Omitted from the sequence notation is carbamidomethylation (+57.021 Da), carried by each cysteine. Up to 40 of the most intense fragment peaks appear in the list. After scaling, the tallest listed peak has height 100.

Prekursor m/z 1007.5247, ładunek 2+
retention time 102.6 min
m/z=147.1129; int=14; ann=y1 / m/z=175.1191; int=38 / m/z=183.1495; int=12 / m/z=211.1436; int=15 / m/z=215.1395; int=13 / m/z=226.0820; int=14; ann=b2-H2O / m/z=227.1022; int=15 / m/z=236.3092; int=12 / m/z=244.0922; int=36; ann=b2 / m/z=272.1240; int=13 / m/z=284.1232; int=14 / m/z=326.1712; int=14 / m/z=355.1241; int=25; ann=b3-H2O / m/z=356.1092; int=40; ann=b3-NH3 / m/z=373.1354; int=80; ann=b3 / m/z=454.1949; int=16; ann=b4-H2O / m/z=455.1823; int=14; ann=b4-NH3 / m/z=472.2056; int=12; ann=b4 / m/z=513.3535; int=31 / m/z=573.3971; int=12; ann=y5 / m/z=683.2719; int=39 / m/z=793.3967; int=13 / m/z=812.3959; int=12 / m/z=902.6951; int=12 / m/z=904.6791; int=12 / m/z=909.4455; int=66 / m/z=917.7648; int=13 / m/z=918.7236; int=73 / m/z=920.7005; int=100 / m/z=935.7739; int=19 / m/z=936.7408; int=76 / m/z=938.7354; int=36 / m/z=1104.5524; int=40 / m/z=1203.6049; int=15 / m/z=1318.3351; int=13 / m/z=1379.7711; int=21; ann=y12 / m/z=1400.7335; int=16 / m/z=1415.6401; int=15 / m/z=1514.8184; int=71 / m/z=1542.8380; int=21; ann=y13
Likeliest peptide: QDEVYYDNSILTSLLLK (prob. 90%)
Modifications: none
Chemical formula: C91H144N20O31
Monoisotopic mass: 2013.0306 Da
Bond coverage: 6 of 16
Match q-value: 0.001
Stretches of unproven order: Q1-D2, Y6-T12, S13-L16

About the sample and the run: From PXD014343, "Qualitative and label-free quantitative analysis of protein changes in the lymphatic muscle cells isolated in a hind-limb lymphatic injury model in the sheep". The material is from Ovis aries. Conditions of this sample: material: primary lymphatic muscle cells (cultured); medium: DMEM high glucose with 10% fetal bovine serum; pooling: cells pooled from three sheep by leg of origin. Digestion protease: trypsin. Run on Q Exactive.